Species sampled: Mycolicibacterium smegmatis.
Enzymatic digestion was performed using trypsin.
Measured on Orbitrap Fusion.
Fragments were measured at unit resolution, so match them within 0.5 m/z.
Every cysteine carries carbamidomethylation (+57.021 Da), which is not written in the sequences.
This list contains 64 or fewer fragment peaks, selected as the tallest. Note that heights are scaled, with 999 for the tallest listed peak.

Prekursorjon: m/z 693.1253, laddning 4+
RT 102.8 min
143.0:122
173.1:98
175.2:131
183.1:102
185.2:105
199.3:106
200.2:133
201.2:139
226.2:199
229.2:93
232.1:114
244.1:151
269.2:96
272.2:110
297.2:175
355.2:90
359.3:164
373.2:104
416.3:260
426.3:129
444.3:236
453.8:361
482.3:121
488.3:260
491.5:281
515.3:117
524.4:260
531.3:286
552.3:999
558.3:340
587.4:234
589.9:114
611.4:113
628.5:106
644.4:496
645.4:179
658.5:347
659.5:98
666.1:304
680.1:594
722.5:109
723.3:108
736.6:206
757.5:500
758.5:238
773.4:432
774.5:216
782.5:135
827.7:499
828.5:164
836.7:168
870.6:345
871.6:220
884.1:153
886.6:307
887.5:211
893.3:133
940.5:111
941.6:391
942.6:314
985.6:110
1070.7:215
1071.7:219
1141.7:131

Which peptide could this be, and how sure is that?
AQYHAALAHGSNHLVTLVLDAVEALR
Confidence: 99%

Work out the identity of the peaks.
y1: 175.2
y3: 359.3
y4: 488.3
y5: 587.4
y6: 658.5
y7: 773.4
y8: 886.6
y9: 985.6
y22+++: 757.5
b2: 200.2
b12++: 611.4
b13++: 680.1
b13+++: 453.8
b14++: 736.6
b16++: 836.7
b16+++: 558.3
b17++: 893.3
b22++: 1141.7
b2-NH3: 183.1
b16-H2O++: 827.7
b17-H2O++: 884.1
b4-H2O or b9++: 482.3
y6 isotope: 659.5
y7 isotope: 774.5
y8 isotope: 887.5

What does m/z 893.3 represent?
Ion b17++ is the peak at m/z 893.3: the first 17 residues (AQYHAALAHGSNHLVTL), charge 2+.

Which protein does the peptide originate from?
Conserved alanine and leucine rich protein (MSMEI_5939, I7GA12), residues 188 to 213.

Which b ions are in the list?
b2, b12, b13, b14, b16, b17 and b22.